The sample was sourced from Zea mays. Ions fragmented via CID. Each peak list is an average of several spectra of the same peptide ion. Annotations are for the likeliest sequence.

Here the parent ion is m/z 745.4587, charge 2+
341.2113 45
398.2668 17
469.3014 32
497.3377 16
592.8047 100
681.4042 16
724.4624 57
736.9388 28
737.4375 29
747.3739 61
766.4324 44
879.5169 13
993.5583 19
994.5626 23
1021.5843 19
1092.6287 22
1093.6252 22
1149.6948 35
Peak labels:
341.2113 y3 +PPK
469.3014 y4 +K
766.4324 y7 +PAE
879.5169 y8 +L
993.5583 y9 +N
1092.6287 y10 +V
681.4042 y13++ +GLV
398.2668 b4
497.3377 b5 +V
724.4624 b7 +NL
1021.5843 b10 +PAE
1149.6948 b11 +K
736.9388 precursor-NH3++
737.4375 precursor-NH3++ isotope
994.5626 y9 isotope
1093.6252 y10 isotope
Suggested sequence: KGLVVNLPAEKPPK
Est. probability: 0.99
PTMs: none
Formula: C69H120N18O18
Matched intensity: 73%